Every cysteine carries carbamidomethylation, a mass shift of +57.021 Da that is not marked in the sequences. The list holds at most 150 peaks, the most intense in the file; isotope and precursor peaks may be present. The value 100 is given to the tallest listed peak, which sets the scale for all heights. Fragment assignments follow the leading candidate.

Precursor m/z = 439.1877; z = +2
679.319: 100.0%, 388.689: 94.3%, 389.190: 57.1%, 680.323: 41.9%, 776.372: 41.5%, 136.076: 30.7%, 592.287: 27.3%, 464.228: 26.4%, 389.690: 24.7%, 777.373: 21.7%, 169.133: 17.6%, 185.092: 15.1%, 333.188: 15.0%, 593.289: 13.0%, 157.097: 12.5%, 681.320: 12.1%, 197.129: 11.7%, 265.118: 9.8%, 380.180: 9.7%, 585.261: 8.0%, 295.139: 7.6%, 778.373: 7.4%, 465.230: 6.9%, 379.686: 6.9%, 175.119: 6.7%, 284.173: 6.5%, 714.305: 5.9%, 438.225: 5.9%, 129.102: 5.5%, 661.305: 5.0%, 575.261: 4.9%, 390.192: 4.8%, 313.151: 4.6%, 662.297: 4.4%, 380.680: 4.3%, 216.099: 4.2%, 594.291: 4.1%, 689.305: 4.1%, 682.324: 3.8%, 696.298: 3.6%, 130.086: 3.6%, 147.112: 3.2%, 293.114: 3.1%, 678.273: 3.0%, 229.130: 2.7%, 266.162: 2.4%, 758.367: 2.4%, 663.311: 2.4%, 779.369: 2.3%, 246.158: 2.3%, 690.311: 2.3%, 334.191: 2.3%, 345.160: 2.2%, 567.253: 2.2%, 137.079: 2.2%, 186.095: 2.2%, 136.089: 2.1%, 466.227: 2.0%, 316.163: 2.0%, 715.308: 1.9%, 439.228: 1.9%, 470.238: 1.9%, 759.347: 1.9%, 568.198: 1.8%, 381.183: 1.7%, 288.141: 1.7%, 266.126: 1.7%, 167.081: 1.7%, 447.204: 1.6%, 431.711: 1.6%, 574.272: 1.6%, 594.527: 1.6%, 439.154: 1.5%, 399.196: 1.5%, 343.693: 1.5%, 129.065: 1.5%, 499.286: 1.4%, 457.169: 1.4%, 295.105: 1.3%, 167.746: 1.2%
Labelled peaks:
  147.11 y1 +K
  284.17 y2 +H
  399.20 y3 +D
  470.24 y4 +A
  585.26 y5 +D
  714.31 y6 +E
  293.11 b2 +YE
  129.10 y1-H2O
  130.09 y1-NH3
  266.16 y2-H2O
  567.25 y5-H2O
  696.30 y6-H2O
  265.12 a2
  136.08 Y immonium
  137.08 Y immonium 13C
  715.31 y6 13C
Plausible peptides:
#1 YEDADHK (0.90)
Chemical formula: C37H52N10O15
Matched intensity: 12%
Protein: Alpha-2-macroglobulin (LOC127362165, A0A8P4G730)
Position in protein: 449-455

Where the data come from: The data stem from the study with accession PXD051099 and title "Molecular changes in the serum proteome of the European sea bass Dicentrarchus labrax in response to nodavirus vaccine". The sample was prepared from Dicentrarchus labrax. The study characterises the serum proteome of European sea bass by shotgun proteomics and compares serum from fish vaccinated against red-spotted grouper nervous necrosis nodavirus (RGNNV) with serum from unvaccinated fish. Sample conditions: material: blood serum. Cleaved with trypsin. Source instrument: Orbitrap Exploris 480.